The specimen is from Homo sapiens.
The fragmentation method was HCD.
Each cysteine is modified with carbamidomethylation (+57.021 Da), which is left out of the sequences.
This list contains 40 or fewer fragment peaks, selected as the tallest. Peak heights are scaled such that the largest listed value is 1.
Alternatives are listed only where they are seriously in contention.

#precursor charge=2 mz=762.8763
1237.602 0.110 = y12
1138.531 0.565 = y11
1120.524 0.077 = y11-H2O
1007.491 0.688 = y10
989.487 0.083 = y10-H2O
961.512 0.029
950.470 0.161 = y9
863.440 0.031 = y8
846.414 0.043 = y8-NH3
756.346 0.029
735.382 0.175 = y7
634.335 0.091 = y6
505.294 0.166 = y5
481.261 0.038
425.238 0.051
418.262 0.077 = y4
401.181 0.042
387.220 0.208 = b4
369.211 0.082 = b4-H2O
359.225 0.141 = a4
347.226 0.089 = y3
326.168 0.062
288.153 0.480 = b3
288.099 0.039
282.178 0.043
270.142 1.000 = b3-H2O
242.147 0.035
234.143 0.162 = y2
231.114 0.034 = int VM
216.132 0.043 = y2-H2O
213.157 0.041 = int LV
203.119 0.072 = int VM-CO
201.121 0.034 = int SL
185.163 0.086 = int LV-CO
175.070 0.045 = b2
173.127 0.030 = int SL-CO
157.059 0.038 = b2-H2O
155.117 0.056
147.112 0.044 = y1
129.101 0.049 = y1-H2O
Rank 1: SSLVMGSQTESALSK, 0.99
Theoretical neutral mass: 1523.7501 Da
Mass error: -7.9 ppm
Intensity explained: 92%
Cleavages seen: 13 of 14
Protein match: Ligand-dependent corepressor (LCOR, Q96JN0)
Order not fixed by the main ion series: none